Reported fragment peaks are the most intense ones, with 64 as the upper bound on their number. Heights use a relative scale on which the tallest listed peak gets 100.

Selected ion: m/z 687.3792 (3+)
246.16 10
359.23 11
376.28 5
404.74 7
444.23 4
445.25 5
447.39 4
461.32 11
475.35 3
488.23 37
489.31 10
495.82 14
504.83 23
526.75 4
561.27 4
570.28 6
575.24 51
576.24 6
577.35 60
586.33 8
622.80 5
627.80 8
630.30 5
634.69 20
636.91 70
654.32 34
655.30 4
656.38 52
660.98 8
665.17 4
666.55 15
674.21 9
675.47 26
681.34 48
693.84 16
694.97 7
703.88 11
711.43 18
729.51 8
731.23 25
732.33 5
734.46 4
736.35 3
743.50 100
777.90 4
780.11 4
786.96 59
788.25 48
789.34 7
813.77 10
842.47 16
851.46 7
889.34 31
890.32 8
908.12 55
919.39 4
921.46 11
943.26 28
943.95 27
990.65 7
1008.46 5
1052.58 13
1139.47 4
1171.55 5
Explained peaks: {"246.16": "y(2) +AR", "359.23": "y(3) +L", "488.23": "y(4) +E", "575.24": "y(5) +S", "674.21": "y(6) +V", "731.23": "y(7) +G", "788.25": "y(8) +G", "889.34": "y(9) +T", "445.25": "y(9)^2", "1052.58": "y(10) +Y", "526.75": "y(10)^2", "1139.47": "y(11) +S", "570.28": "y(11)^2", "675.47": "y(13)^2 +PL", "703.88": "y(14)^2 +G", "444.23": "b(2) +[TMT6plex]-VD", "654.32": "b(4) +PI", "711.43": "b(5) +G", "921.46": "b(7) +PL", "461.32": "b(7)^2", "1008.46": "b(8) +S", "504.83": "b(8)^2", "1171.55": "b(9) +Y", "586.33": "b(9)^2", "636.91": "b(10)^2 +T", "693.84": "b(12)^2 +GG", "743.50": "b(13)^2 +V", "786.96": "b(14)^2 +S", "851.46": "b(15)^2 +E", "908.12": "b(16)^2 +L", "943.26": "b(17)^2 +A", "561.27": "y(11)-H2O^2", "990.65": "b(8)-H2O", "577.35": "b(9)-H2O^2", "627.80": "b(10)-H2O^2", "734.46": "b(13)-H2O^2", "777.90": "b(14)-H2O^2", "842.47": "b(15)-H2O^2", "656.38": "b(11)-H2O^2 or y(6)-H2O", "681.34": "p-H2O^3", "489.31": "y(4) isotope", "576.24": "y(5) isotope", "655.30": "b(4) isotope", "732.33": "y(7) isotope", "789.34": "y(8) isotope", "890.32": "y(9) isotope"}
Hits:
1) [TMT6plex]-VDPIGPLSYTGGVSELAR (confidence 99%)
Modifications: a TMT 6/10/11-plex tag on the N-terminus
Elemental formula: C89[13C]4H151N22[15N]O29
Theoretical neutral mass: 2059.1153 Da
Intensity explained: 87%
Bond coverage: 14 of 17
Protein: DmX-like protein 2 (Dmxl2, Q8BPN8)
Residues whose order the peaks leave open: V1-D2, P3-I4, P6-L7

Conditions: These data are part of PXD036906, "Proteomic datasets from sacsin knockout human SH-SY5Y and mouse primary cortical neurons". Organism: Mus musculus. Proteolysis: trypsin. The technique used to fragment the peptides was CID. Fragment m/z values are accurate only to about 0.5.